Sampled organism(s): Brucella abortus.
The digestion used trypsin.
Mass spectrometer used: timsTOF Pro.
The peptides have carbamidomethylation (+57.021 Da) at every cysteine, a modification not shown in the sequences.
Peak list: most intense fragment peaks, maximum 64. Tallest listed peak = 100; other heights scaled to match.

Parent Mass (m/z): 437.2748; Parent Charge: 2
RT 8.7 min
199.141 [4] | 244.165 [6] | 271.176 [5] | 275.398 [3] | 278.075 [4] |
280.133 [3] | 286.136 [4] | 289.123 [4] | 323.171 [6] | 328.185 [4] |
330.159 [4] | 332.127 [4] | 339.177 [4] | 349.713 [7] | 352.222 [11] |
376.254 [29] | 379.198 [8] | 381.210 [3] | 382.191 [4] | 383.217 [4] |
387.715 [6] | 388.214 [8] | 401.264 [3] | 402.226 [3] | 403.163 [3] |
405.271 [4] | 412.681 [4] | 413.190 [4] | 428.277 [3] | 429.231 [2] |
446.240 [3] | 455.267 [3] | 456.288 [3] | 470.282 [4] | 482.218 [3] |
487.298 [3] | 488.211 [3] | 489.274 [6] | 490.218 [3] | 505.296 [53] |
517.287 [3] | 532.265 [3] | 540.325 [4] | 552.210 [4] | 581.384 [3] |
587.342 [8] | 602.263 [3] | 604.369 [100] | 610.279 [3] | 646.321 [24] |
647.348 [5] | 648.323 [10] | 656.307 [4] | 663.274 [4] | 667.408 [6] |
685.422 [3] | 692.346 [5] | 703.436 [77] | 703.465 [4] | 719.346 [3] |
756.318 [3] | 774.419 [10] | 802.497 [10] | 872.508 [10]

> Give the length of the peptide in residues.
The peptide has 8 residues.

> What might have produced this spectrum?
AVVVETKK
ID confidence: firm, 99%
Close rivals: none

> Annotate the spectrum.
328.185 (internal VVE), 352.222 (y6++), 376.254 (y3), 429.231 (internal VVET), 505.296 (y4), 587.342 (y5-NH3), 604.369 (y5), 685.422 (y6-H2O), 703.436 (y6), 802.497 (y7)

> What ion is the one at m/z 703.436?
Assignment for m/z 703.436: y6, i.e. the last 6 residues (VVETKK), charge 1+.

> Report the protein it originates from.
Translation initiation factor IF-2 (infB, Q57AA0), residues 42 to 49.